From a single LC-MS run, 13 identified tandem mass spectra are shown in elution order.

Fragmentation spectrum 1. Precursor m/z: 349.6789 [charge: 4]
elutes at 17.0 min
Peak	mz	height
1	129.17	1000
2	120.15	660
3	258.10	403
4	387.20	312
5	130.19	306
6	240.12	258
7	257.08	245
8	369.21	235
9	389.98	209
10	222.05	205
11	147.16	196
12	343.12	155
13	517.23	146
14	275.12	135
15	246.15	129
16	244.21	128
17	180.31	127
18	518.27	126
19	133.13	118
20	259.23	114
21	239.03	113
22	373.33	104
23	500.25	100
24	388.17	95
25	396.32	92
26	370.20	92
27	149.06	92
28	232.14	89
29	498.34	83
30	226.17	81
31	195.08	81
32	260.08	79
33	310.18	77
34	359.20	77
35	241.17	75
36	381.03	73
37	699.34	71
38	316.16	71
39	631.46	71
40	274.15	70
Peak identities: y1-H2O 129.17, immonium F 120.15, b2 258.10, b3-H2O or y6-H2O 2+ 387.20, b2-H2O 240.12, y2-H2O 257.08, y1 147.16, b4-NH3 517.23, y2 275.12, y4 518.27, y4-H2O 500.25, y6 2+ 396.32, y5 2+ 316.16, y5 631.46
Proposed peptides: {"EKFEAC[+57.0215]LKDQK": "99%"}

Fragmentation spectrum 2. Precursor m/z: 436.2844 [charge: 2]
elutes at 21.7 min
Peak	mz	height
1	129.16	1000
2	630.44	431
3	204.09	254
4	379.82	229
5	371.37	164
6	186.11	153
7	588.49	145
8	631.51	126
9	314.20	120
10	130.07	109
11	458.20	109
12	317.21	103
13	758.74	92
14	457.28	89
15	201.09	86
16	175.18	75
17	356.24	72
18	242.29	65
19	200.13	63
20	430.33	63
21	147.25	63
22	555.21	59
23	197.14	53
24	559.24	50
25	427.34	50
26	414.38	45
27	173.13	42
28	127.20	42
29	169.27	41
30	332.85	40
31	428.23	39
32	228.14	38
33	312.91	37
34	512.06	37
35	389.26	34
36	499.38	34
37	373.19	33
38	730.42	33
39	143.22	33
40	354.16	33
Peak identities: y1-H2O 129.16, y6 630.44, y2 204.09, y7 2+ 379.82, y2-H2O 186.11, y6 13C 631.51, y3 317.21, y7 758.74, b2 242.29, y4 430.33, y1 147.25, b5 555.21, y5 559.24, precursor-H2O 2+ 427.34, a4 414.38
Proposed peptides: {"LKAEIIGK": "99%"}

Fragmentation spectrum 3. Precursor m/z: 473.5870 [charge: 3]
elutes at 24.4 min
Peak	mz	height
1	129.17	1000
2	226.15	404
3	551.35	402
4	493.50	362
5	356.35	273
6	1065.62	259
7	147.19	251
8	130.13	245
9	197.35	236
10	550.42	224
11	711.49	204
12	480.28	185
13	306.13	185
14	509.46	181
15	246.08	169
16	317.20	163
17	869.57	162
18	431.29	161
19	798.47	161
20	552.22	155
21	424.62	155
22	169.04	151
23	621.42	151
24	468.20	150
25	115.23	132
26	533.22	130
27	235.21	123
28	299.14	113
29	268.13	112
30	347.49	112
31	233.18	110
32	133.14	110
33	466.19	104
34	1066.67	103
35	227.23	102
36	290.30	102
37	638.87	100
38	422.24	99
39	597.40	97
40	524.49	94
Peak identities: b2 129.17, b3 226.15, y5 551.35, y6 2+ 356.35, y10 1065.62, y1 147.19, b6 550.42, y6 711.49, y4 480.28, y3 317.20, y8 869.57, y12 3+ 431.29, y7 798.47, y5 13C 552.22, b7 621.42, y10 13C 1066.67, y11 2+ 597.40, y10-H2O 2+ 524.49
Proposed peptides: {"GAPKPVASC[+57.0215]AYAVK": "99%"}

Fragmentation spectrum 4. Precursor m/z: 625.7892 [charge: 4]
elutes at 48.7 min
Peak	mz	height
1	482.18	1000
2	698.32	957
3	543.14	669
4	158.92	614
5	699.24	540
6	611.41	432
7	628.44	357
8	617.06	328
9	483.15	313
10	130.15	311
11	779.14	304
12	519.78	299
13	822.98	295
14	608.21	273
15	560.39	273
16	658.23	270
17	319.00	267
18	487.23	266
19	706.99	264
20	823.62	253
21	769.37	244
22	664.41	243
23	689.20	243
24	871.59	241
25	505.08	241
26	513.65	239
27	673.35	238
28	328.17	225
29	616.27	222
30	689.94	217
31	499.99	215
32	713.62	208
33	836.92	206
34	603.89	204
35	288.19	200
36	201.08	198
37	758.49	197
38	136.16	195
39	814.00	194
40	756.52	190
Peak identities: y4 482.18, y6 698.32, immonium W 158.92, y6 13C 699.24, y5 611.41, y4 13C 483.15, b15 2+ 822.98, y3 319.00, y13-H2O 2+ 706.99, y7 769.37, b8 871.59, b6 2+ 328.17, y17 3+ 616.27, immonium Y 136.16, b15-H2O 2+ 814.00, b7 or b14-H2O 2+ 756.52
Proposed peptides: {"QALRDATDKASDAWDSASEYGSR": "90%"}

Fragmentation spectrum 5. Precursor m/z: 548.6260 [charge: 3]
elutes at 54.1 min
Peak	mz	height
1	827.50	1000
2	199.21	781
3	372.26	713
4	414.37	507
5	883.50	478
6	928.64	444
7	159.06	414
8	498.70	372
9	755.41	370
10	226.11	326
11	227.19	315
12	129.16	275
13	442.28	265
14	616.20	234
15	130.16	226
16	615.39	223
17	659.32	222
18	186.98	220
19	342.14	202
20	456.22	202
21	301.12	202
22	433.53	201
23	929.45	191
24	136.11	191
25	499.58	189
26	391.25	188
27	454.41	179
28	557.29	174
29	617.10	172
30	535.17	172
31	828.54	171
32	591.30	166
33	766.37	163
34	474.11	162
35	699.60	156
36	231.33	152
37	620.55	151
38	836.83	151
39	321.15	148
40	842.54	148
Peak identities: y8 827.50, a2 199.21, y3 372.26, y8 2+ 414.37, y9 928.64, y1-H2O 129.16, y12 2+ 616.20, y6 615.39, b3 342.14, y9 13C 929.45, y8 13C 828.54, y15 2+ 766.37
Proposed peptides: {"ILDAFGVTPDAGDPKK": "99%"}

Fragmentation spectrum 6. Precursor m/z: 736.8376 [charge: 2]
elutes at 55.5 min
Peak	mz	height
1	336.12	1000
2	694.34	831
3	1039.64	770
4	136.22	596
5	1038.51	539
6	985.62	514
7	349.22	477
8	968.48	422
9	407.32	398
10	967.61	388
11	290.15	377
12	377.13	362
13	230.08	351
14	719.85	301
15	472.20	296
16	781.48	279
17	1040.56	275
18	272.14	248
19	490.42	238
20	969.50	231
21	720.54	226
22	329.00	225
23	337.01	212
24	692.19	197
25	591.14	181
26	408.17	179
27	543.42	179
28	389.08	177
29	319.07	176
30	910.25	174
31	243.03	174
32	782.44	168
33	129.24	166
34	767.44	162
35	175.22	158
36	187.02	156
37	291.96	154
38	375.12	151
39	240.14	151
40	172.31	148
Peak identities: b3 336.12, y6 694.34, y10 1038.51, y9 967.61, y4-H2O 472.20, y7 781.48, y4 490.42, b7 692.19, y8 910.25, y7 13C 782.44, y1 175.22, y3 375.12
Proposed peptides: {"YGDVAGESGFDLSR": "99%"}

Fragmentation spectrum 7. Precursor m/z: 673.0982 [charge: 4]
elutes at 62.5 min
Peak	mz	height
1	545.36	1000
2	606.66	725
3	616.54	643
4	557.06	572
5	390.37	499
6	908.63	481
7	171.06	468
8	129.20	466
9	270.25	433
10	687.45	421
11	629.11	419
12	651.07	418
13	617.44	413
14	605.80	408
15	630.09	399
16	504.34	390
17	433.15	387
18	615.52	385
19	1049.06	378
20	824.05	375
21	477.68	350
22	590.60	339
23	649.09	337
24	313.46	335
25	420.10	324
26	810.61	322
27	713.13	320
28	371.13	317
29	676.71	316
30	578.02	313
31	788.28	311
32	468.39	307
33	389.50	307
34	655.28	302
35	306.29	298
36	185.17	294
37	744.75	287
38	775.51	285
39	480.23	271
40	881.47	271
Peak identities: y5 545.36, y6 616.54, a2 129.20, b3 270.25, y7 687.45, b5 504.34, y3 389.50, b8 775.51, b10-H2O 2+ 480.23
Proposed peptides: {"GVIAYAEASDPAKTPAETETAAGVLTR": "90%"}

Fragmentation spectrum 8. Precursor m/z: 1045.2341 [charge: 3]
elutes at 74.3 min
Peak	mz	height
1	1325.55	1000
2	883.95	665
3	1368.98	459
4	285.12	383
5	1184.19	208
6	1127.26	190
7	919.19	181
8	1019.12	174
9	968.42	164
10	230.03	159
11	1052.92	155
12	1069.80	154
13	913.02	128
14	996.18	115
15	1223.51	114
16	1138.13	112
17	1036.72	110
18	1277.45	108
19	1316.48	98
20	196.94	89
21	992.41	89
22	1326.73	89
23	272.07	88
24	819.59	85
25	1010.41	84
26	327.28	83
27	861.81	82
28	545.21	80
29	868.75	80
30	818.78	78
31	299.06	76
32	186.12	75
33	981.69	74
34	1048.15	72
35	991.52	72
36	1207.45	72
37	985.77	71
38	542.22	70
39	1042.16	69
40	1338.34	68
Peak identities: y24 2+ 1325.55, y24 3+ 883.95, y25 2+ 1368.98, b3 285.12, y20 2+ 1127.26, y16 2+ 919.19, y18 2+ 1019.12, y3 2+ 230.03, y19 2+ 1069.80, y25 3+ 913.02, b10 996.18, y24-NH3 2+ or y24-H2O 2+ 1316.48, b2-NH3 196.94, y18-NH3 2+ or y18-H2O 2+ 1010.41, y14 2+ 818.78, b26 2+ 1338.34
Proposed peptides: {"VNAISPGEIDTSILSPGTDKLVEQIPQRR": "90%"}

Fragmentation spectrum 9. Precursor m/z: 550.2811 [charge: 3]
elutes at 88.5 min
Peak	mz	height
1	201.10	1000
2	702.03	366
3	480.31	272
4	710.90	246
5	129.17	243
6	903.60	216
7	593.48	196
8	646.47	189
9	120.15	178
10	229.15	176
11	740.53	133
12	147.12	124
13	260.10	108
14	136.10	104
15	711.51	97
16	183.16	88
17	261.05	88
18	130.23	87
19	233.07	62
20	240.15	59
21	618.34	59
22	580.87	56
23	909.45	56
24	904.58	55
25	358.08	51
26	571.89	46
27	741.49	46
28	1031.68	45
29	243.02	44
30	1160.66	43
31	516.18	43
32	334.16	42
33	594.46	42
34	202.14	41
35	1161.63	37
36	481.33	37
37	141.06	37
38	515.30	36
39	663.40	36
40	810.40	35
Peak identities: a2 201.10, y11-H2O 2+ 702.03, y4 480.31, y11 2+ 710.90, y1-H2O 129.17, y7 903.60, y5 593.48, y10 2+ 646.47, immonium F 120.15, b2 229.15, y6 740.53, y1 147.12, y2 260.10, immonium Y 136.10, b5 618.34, y9 2+ 580.87, b7 909.45, y7 13C 904.58, b3 358.08, y9-H2O 2+ 571.89, y6 13C 741.49, y8 1031.68, y9 1160.66, y5 13C 594.46, y9 13C 1161.63, y4 13C 481.33
Proposed peptides: {"DLEMEKYFIGYLK": "99%"}

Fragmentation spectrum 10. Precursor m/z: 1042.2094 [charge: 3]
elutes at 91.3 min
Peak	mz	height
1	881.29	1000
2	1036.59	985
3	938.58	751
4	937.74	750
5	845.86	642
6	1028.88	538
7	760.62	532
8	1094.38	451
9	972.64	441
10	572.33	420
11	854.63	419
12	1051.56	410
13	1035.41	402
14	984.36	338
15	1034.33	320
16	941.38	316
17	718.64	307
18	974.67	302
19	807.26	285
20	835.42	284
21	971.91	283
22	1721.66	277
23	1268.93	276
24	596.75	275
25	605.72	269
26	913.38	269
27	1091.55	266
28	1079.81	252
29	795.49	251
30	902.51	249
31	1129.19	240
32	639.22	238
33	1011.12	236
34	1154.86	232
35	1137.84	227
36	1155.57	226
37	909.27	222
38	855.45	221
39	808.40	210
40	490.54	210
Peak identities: b17 2+ 881.29, precursor-H2O 3+ 1036.59, y9 938.58, b18 2+ 937.74, b16 2+ 845.86, b20-H2O 2+ 1028.88, b14 2+ 760.62, b21 2+ 1094.38, y10 1051.56, y20 2+ 1035.41, b29 3+ 984.36, b9 941.38, y14 2+ 718.64, b8-NH3 or y23 3+ 795.49, b11 1154.86, b22 2+ 1137.84
Proposed peptides: {"VRAETIAAENVLHDLGAISILSSDSQAMGR": "90%"}

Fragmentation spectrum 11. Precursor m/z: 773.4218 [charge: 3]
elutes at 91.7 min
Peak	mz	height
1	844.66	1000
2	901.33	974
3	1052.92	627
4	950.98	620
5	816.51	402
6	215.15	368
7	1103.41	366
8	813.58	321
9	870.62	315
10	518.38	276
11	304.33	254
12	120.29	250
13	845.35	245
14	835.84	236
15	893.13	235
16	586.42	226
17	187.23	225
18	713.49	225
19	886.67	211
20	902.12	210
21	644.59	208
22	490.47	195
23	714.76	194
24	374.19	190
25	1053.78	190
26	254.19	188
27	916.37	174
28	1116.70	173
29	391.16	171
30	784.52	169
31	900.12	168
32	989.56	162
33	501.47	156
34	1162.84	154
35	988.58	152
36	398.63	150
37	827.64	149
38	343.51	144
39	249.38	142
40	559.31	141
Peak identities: y15 2+ 844.66, y16 2+ 901.33, y19 2+ 1052.92, y17 2+ 950.98, b2 215.15, y20 2+ 1103.41, b5 518.38, immonium F 120.29, y5 586.42, a2 187.23, b14-H2O 2+ or b14-NH3 2+ 714.76, b3-H2O 254.19, y9 1116.70, y8 988.58
Proposed peptides: {"LTGFVLGTNDLAKDTWAQLVR": "90%"}

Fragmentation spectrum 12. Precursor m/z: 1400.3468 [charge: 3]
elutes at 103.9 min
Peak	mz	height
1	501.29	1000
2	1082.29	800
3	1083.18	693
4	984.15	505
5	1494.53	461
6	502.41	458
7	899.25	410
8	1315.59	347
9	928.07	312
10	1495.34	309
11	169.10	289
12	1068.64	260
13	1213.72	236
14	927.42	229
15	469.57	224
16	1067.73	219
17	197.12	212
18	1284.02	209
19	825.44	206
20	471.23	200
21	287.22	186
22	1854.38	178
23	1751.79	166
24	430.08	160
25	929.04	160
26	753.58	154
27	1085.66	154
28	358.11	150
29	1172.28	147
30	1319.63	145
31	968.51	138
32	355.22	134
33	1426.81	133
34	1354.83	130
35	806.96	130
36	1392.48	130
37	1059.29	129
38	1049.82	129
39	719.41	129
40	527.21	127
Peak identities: y4 501.29, y20 2+ 1082.29, y18 2+ 984.15, y4 13C 502.41, y16 2+ 899.25, b12-NH3 1068.64, b13 1213.72, y17 2+ 927.42, b20 2+ 1067.73, b5 471.23, b12 1085.66, b11-H2O 968.51, y14 2+ 806.96, y6 719.41
Proposed peptides: {"IGDGQTQAGGTVQPVYYWDPVIGPSGMALYDKDAFPAWK": "90%"}

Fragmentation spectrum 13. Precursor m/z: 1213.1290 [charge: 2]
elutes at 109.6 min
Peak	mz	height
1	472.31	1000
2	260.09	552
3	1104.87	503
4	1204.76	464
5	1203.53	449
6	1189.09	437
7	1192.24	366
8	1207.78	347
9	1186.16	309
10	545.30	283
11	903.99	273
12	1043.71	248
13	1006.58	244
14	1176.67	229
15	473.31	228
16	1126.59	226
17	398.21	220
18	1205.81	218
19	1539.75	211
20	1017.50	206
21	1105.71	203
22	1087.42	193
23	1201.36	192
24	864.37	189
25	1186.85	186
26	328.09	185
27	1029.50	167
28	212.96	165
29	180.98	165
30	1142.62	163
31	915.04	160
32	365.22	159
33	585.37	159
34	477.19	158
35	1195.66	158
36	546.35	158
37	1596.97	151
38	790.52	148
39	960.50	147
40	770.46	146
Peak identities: y4 472.31, y2 260.09, y20 2+ 1104.87, b5-H2O 545.30, y16 2+ 903.99, y9 1043.71, y4 13C 473.31, b4-H2O 398.21, y10 1142.62, y5 585.37, b15 1596.97
Proposed peptides: {"GC[+57.0215]PTFGPLGPWLVTLDEIPDLK": "90%"}

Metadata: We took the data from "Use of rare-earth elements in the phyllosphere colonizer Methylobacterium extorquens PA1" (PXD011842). Material from Methylorubrum extorquens PA1 was analysed. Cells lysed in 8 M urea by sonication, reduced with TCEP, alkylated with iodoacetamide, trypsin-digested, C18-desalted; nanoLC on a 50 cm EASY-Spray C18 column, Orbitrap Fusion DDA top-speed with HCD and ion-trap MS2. Recorded for this sample: strain: PA1; material: bacterial cells. Proteolysis was carried out with trypsin. The instrument in this experiment was Orbitrap Fusion; ions were fragmented by HCD. Low-resolution MS/MS; allow 0.5 m/z on fragment masses.